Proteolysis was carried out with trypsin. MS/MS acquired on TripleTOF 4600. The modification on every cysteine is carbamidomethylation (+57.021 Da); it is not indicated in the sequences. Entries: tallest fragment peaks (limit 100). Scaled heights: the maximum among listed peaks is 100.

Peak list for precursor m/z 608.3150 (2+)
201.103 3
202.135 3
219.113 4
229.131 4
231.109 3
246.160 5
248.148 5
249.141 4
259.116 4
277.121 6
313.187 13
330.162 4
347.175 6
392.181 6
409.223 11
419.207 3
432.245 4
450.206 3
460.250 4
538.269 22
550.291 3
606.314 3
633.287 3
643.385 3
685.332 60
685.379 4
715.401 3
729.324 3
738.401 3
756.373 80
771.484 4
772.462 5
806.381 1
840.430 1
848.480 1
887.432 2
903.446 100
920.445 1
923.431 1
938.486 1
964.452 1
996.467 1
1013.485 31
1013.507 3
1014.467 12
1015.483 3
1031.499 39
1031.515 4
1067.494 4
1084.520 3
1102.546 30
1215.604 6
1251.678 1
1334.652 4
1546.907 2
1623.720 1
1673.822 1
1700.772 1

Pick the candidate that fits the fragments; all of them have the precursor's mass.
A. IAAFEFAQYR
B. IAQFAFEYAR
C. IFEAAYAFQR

Option B.

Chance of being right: 99%
Peaks accounted for:
246.160: y2
409.223: y3
538.269: y4
685.332: y5
756.373: y6
903.446: y7
1031.499: y8
1102.546: y9
313.187: b3
460.250: b4
229.131: y2-NH3
1013.485: y8-H2O
1014.467: y8-NH3
1084.520: y9-H2O
219.113: internal-FA
277.121: internal-FE
347.175: internal-AQF